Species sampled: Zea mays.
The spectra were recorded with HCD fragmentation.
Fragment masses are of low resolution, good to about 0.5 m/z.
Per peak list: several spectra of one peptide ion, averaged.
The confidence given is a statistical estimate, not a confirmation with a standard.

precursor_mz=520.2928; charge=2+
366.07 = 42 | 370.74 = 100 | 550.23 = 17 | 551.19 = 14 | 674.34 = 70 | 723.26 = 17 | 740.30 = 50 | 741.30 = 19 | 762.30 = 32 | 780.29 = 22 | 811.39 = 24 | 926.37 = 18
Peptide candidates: {"IDHALETIK": 0.99}
Molecular formula: C46H78N12O15; Share of listed intensity explained: 53%; Protein: Methylenetetrahydrofolate reductase (NADH) 1 (Q9SE94); Residues: 92-100; Species: Zea mays; Residues whose order the peaks leave open: A4-L5, E6-T7, I8-K9
Peaks accounted for: b3 = 366.07 | b5 = 550.23 | y6 = 674.34 | b7-H2O = 762.30 | b7 = 780.29 | y7 = 811.39 | y8 = 926.37